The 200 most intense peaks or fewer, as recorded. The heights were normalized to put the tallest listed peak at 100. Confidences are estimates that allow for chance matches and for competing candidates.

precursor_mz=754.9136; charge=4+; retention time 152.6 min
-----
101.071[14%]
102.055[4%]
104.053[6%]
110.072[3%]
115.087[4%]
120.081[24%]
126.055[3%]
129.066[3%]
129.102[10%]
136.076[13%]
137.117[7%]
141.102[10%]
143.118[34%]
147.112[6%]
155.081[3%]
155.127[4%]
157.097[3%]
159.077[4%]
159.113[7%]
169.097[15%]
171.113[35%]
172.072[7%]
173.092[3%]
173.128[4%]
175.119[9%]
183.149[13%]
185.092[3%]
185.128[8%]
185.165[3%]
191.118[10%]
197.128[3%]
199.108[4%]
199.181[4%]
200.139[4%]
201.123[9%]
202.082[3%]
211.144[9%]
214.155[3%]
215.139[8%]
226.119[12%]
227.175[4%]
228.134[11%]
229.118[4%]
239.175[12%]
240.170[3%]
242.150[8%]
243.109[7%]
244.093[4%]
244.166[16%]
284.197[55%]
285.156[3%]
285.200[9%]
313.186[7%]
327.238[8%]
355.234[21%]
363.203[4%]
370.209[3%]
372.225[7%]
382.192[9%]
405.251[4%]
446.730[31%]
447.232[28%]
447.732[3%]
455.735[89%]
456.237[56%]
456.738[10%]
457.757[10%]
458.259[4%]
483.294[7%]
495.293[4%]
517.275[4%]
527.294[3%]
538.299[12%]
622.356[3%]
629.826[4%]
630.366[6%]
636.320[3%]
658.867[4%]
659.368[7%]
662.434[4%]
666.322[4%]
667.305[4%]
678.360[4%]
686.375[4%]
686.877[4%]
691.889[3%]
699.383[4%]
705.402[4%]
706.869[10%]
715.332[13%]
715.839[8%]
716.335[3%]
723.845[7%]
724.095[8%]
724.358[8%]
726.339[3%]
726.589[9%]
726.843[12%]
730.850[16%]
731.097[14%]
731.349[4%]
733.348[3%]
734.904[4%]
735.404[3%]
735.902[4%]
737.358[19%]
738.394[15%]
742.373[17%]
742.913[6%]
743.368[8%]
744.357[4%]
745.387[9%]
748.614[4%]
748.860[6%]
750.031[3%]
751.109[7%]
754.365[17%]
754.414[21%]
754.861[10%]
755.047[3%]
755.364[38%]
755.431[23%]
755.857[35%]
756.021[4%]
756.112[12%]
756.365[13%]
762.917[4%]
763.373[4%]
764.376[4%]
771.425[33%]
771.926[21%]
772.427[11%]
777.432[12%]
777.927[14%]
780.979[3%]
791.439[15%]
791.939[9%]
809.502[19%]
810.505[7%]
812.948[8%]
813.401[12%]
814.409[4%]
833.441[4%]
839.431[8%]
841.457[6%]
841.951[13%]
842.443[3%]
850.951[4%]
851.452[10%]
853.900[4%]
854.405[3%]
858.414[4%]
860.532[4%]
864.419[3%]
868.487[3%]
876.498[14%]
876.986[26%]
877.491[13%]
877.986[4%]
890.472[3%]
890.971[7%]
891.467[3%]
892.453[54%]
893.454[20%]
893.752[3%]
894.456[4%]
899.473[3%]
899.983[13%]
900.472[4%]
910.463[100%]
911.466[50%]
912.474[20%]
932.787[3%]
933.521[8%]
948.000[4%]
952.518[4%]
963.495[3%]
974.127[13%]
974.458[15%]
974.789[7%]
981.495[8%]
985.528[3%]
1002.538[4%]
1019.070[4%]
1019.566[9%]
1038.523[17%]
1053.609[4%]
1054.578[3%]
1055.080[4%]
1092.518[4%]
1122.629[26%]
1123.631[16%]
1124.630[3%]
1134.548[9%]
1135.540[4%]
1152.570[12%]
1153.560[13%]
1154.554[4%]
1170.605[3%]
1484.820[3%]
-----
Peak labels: [(147.112, "y1+"), (244.166, "y2+"), (372.225, "y3+"), (742.373, "y7+"), (813.401, "y8+"), (910.463, "y9+"), (455.735, "y9++"), (981.495, "y10+"), (1038.523, "y11+"), (1152.570, "y12+"), (738.394, "y15++"), (850.951, "y18++"), (899.473, "y19++"), (948.000, "y20++"), (171.113, "b2+"), (284.197, "b3+"), (355.234, "b4+"), (483.294, "b5+"), (809.502, "b8+"), (405.251, "b8++"), (1122.629, "b11+"), (658.867, "b13++"), (1484.820, "b15+"), (742.913, "b15++"), (771.425, "b16++"), (876.498, "b18++"), (129.102, "y1-H2O+"), (538.299, "y5-H2O+"), (724.358, "y7-H2O+"), (892.453, "y9-H2O+"), (446.730, "y9-H2O++"), (963.495, "y10-H2O+"), (1134.548, "y12-H2O+"), (841.951, "y18-H2O++"), (842.443, "y18-NH3++"), (890.472, "y19-H2O++"), (890.971, "y19-NH3++"), (762.917, "b16-NH3++"), (143.118, "a2+"), (327.238, "a4+"), (129.066, "AG internal"), (141.102, "PA-CO internal"), (155.081, "GP internal"), (157.097, "SP-CO internal"), (169.097, "PA internal"), (172.072, "NG internal"), (183.149, "PL-CO internal"), (185.092, "SP internal"), (185.128, "LA internal"), (199.181, "LL-CO internal"), (200.139, "LN-CO internal"), (211.144, "PL internal"), (226.119, "PQ internal"), (227.175, "LL internal"), (228.134, "LN internal"), (243.109, "NGA internal"), (285.156, "LNG internal"), (313.186, "LAQ internal"), (363.203, "PPPA internal"), (370.209, "LAQG internal"), (495.293, "PLLNG internal"), (517.275, "PPPAGP internal"), (101.071, "imm(Q)"), (102.055, "imm(E)"), (285.200, "b3+ M+1"), (447.232, "y9-H2O++ M+1"), (447.732, "y9-H2O++ M+2"), (456.237, "y9++ M+1"), (456.738, "y9++ M+2"), (771.926, "b16++ M+1"), (772.427, "b16++ M+2"), (810.505, "b8+ M+1"), (814.409, "y8+ M+1"), (891.467, "y19-NH3++ M+1"), (893.454, "y9-H2O+ M+1"), (894.456, "y9-H2O+ M+2"), (911.466, "y9+ M+1"), (912.474, "y9+ M+2"), (1123.631, "b11+ M+1"), (1124.630, "b11+ M+2")]
Shortlist:
#1 GLLAQGLRPESPPPAGPLLNGAPAGESPQPK: 99%
Modifications: none
Calculated mass: 3015.6142 Da
Precursor error: +3.7 ppm
Cleavages seen: 20 of 30
Protein: Protein Niban 2 (NIBAN2, Q96TA1)
Protein positions: 655-685
Organism: Homo sapiens
Precursor neutral mass: 3015.625 Da
Residues the ladder does not order: G1-L2, G6-R8, P9-S11, P14-A15, P17-L18, G25-P28

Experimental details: Sampled organism(s): Homo sapiens. Sample conditions: material: cells; strain: 143B.TK- and its rho0 derivative (mixed); method: SILAC labelling, Q Exactive; silac mix: rho0 cells versus parental 143B.TK- cells. Digest: trypsin. Fragmentation technique: HCD.